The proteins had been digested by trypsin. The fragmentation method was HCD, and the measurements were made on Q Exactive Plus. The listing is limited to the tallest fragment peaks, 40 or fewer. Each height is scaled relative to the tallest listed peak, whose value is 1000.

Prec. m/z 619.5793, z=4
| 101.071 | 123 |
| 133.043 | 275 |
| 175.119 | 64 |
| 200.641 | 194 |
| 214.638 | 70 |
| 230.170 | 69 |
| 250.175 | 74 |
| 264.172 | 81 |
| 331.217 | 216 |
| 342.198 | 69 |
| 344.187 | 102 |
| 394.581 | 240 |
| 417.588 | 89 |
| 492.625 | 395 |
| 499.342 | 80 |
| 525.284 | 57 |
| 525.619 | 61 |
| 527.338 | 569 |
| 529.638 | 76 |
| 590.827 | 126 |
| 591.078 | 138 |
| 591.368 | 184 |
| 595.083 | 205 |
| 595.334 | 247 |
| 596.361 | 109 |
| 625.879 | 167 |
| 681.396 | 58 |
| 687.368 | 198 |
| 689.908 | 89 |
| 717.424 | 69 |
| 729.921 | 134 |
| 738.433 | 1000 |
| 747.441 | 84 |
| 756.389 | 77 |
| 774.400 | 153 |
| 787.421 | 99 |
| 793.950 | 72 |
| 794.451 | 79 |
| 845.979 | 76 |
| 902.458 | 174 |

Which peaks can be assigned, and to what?
175.12: y1+, 591.37: y8++, 394.58: y8+++, 787.42: y11++, 525.28: y11+++, 331.22: b1+, 527.34: b3+, 687.37: b4+, 774.40: b5+, 902.46: b6+, 625.88: y9-H3PO4++, 689.91: y10-H3PO4++, 738.43: y11-H3PO4++, 845.98: y13-H3PO4++, 756.39: b5-H2O+, 499.34: a3+, 595.08: precursor-H3PO4++++, 101.07: imm(Q), 133.04: imm(C(cam)), 230.17: cleaved tag, 525.62: y11+++ isotope, 595.33: precursor-H3PO4++++ isotope

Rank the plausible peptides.
- (tmt)-TPVC(cam)SQPQS(ph)PVERPAK(tmt)R (confident, 99%)

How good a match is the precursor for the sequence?
The theoretical m/z is 619.5790, which gives an error of +0.4 ppm.

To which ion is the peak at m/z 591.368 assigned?
That's y8++ at m/z 591.368, in other words the last 8 residues (PVERPAKR), charge 2+.

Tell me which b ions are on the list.
b1, b3, b4, b5 and b6.